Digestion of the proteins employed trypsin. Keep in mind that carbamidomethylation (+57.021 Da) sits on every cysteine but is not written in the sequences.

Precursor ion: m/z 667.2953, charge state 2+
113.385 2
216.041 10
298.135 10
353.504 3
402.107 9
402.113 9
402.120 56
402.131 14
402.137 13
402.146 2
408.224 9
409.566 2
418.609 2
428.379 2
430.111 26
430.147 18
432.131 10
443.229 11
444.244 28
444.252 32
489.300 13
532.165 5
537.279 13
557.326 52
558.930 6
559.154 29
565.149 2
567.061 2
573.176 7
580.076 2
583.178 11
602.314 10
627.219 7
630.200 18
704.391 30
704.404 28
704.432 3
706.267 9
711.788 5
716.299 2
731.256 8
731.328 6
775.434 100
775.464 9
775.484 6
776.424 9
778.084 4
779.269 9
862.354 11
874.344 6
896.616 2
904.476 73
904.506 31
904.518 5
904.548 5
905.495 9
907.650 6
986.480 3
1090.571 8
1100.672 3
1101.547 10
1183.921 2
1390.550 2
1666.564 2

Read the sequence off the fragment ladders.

With m/z 667.2953 and charge 2+, the precursor has a neutral mass of 1332.576 Da.

y ions: C-terminus first, starting mass water plus a proton (19.018):
y? 444.244: +425.226 = an open gap
y? 557.326: +113.082 = L/I
y? 704.404: +147.078 = F
y? 775.434: +71.030 = A
y? 904.476: +129.042 = E
y? 1090.571: +186.095 = W
Subtract the last y ion from the whole peptide (MH+): 243.01 = Y(+79.97)

b series from the N-terminal end, starting value H+ (1.007):
b? 430.111: +429.104 = an open gap
b? 559.154: +129.043 = E
b? 630.200: +71.046 = A

That gives Y[Phospho]WEAFL<425.226>; these steps do not settle the rest. L = Leu or Ile.

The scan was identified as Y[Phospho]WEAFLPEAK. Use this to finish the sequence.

The gap of 425.226 is PEAK, calculated 425.227.
The peptide's calculated mass is 1332.579 Da.

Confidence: high, 99%
Annotation: [(444.244, "y4"), (557.326, "y5"), (704.404, "y6"), (775.434, "y7"), (904.476, "y8"), (1090.571, "y9"), (430.111, "b2"), (559.154, "b3"), (630.200, "b4"), (537.279, "y9-NH3^2"), (216.041, "a1"), (402.120, "a2")]